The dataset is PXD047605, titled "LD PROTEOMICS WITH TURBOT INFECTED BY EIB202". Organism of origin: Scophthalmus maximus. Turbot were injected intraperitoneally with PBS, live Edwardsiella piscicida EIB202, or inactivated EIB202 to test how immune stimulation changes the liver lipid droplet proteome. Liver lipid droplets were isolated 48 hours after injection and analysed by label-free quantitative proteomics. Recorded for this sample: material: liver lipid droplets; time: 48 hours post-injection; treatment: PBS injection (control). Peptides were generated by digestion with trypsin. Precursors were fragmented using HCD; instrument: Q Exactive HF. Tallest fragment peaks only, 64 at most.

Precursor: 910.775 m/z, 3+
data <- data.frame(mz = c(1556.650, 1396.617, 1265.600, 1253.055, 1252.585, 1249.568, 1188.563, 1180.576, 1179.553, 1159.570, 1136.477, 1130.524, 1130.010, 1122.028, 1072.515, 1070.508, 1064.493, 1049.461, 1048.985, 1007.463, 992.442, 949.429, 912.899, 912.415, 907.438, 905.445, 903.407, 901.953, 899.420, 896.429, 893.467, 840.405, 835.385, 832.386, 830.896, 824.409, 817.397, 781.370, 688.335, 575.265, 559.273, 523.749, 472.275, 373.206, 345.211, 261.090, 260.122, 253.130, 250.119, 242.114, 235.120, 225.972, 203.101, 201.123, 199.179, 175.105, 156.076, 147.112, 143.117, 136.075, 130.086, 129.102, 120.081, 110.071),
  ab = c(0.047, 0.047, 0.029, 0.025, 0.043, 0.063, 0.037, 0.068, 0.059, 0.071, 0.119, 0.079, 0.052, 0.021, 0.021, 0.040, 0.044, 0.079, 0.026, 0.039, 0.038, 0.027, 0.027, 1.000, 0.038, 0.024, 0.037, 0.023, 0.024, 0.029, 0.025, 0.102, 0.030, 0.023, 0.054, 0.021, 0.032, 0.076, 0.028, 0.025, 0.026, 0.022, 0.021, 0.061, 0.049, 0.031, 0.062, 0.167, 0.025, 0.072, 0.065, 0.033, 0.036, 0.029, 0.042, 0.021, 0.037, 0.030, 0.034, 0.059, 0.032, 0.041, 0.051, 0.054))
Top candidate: MEIVDHALHALSDEVMVPHSGWEK - probable
Monoisotopic mass: 2729.2942 Da
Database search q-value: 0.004
Stretches of unproven order: M1-E2, I3-H9, L11-E14, P18-E23
Peak assignments: {"147.112": "y1", "840.405": "y7", "1070.508": "y9", "261.090": "b2", "523.749": "b9²⁺", "559.273": "b10²⁺", "781.370": "b14²⁺", "830.896": "b15²⁺", "896.429": "b16²⁺", "129.102": "y1-H2O", "130.086": "y1-NH3", "1396.617": "y12-NH3", "110.071": "immonium H"}